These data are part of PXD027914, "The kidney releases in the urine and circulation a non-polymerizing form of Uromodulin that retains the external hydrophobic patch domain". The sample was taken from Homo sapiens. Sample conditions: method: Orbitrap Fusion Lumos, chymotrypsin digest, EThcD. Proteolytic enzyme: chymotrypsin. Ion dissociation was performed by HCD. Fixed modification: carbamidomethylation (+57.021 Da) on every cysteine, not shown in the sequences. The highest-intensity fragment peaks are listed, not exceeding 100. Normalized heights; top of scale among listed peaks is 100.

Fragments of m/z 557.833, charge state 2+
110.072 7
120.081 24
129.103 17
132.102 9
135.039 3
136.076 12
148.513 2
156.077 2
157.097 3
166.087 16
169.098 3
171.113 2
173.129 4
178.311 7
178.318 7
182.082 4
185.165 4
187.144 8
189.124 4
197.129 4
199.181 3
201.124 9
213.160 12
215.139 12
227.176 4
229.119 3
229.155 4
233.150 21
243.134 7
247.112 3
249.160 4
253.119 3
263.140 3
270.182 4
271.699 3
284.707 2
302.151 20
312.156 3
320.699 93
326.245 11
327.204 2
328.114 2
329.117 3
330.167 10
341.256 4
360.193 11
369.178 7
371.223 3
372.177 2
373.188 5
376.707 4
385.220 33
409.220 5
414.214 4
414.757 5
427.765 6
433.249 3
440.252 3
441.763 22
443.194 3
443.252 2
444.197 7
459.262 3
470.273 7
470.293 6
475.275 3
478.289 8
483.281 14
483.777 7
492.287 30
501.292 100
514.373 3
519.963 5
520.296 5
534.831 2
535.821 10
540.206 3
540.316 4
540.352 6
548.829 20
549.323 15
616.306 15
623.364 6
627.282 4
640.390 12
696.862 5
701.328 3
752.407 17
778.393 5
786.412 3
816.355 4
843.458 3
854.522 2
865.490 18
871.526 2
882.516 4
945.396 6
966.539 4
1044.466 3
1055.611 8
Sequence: RRVLDEITL, 0.50; alternatively RRVLDELTL, 0.50
I/L variants: identical fragment masses.
What each peak is (first sequence): 132.102 y1; 233.150 y2; 475.275 y4; 640.390 b5; 320.699 b5^2+; 385.220 b6^2+; 882.516 b7; 441.763 b7^2+; 492.287 b8^2+; 215.139 y2-H2O; 623.364 b5-NH3; 752.407 b6-NH3; 376.707 b6-NH3^2+; 865.490 b7-NH3; 433.249 b7-NH3^2+; 966.539 b8-NH3; 483.281 b8-H2O^2+; 483.777 b8-NH3^2+; 854.522 a7; 548.829 parent-H2O^2+; 549.323 parent-NH3^2+